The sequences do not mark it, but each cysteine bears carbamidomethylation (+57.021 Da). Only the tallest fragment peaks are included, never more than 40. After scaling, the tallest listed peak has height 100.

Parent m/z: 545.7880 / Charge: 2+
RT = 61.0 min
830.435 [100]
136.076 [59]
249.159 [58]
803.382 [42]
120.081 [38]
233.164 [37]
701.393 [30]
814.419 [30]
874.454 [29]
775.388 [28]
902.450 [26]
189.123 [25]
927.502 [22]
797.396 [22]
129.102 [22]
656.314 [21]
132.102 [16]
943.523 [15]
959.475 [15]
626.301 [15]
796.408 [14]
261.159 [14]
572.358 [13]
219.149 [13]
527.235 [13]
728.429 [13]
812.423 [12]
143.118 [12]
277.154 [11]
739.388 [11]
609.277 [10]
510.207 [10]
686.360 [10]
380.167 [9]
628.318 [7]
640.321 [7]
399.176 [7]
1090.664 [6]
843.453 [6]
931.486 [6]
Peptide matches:
1) YLQNHFVGL (very high, 99%)
Molecular formula: C52H75N13O13
Calculated monoisotopic mass: 1089.5607 Da
Precursor mass error: +0.7 ppm
Share of listed intensity explained: 57%
Bond coverage: 7 of 8
Measured neutral mass: 1089.561 Da
Stretches of unproven order: N4-H5
Peak annotations:
136.08: Imm-Y
249.16: a2
803.38: b6
120.08: Imm-F
814.42: y7
874.45: a7
775.39: a6
902.45: b7
189.12: y2
927.50: y8
797.40: y7-NH3
656.31: b5
132.10: y1
959.48: b8
527.24: QNHF internal
277.15: b2
686.36: y6
380.17: QNH internal
628.32: a5
399.18: NHF internal

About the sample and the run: No protease digestion was performed before the peptides were measured. Mass spectrometer: Orbitrap Fusion Lumos.